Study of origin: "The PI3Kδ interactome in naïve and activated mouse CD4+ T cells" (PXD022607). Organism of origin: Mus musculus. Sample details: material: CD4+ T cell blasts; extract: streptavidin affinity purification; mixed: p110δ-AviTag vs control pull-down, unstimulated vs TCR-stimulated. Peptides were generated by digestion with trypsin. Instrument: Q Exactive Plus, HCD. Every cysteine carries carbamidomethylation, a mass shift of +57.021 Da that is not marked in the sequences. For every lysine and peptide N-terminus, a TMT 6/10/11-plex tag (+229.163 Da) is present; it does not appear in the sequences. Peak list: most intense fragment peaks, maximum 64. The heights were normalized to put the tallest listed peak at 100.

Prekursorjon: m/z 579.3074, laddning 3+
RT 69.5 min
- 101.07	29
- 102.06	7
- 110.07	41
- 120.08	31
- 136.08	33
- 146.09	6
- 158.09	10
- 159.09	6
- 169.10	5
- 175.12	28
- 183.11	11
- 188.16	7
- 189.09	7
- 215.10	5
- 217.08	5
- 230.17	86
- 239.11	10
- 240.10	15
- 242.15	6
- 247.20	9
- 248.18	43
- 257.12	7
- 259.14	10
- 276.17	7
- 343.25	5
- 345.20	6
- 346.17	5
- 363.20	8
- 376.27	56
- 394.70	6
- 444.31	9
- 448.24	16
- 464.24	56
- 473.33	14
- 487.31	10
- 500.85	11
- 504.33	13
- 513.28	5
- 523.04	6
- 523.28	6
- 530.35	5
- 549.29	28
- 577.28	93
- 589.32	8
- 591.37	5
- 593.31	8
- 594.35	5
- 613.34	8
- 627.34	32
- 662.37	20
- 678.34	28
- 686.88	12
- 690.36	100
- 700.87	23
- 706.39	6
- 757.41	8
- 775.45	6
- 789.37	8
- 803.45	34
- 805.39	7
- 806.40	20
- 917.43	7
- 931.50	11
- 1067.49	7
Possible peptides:
- W[Dioxidation]ELLQQVNTSTR: 0.90
Mods: dioxidation on W1
Error: -5.7 ppm
Explained intensity: 49%
Cleavages seen: 9 of 11
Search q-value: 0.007
Protein match: Keratin, type II cytoskeletal 1b (Krt77, Q6IFZ6)
Protein's organism: Mus musculus
Precursor neutral mass: 1734.900 Da
Order taken from the database: Q6-N8
Marked peaks:
- 101.07	29 (Q immonium)
- 102.06	7 (E immonium)
- 110.07	41 (?)
- 120.08	31 (?)
- 136.08	33 (?)
- 146.09	6 (?)
- 158.09	10 (y1-NH3)
- 159.09	6 (W immonium)
- 169.10	5 (?)
- 175.12	28 (y1)
- 183.11	11 (?)
- 188.16	7 (?)
- 189.09	7 (?)
- 215.10	5 (?)
- 217.08	5 (?)
- 230.17	86 (tag ion)
- 239.11	10 (?)
- 240.10	15 (?)
- 242.15	6 (?)
- 247.20	9 (?)
- 248.18	43 (?)
- 257.12	7 (?)
- 259.14	10 (y2-NH3)
- 276.17	7 (y2)
- 343.25	5 (?)
- 345.20	6 (?)
- 346.17	5 (y3-NH3)
- 363.20	8 (y3)
- 376.27	56 (?)
- 394.70	6 (y7-NH3++)
- 444.31	9 (?)
- 448.24	16 (b1)
- 464.24	56 (y4)
- 473.33	14 (?)
- 487.31	10 (?)
- 500.85	11 (?)
- 504.33	13 (?)
- 513.28	5 (?)
- 523.04	6 (?)
- 523.28	6 (?)
- 530.35	5 (?)
- 549.29	28 (a2)
- 577.28	93 (b2)
- 589.32	8 (?)
- 591.37	5 (?)
- 593.31	8 (?)
- 594.35	5 (?)
- 613.34	8 (?)
- 627.34	32 (?)
- 662.37	20 (a3)
- 678.34	28 (?)
- 686.88	12 (?)
- 690.36	100 (b3)
- 700.87	23 (?)
- 706.39	6 (?)
- 757.41	8 (?)
- 775.45	6 (a4)
- 789.37	8 (?)
- 803.45	34 (b4)
- 805.39	7 (?)
- 806.40	20 (?)
- 917.43	7 (?)
- 931.50	11 (b5)
- 1067.49	7 (?)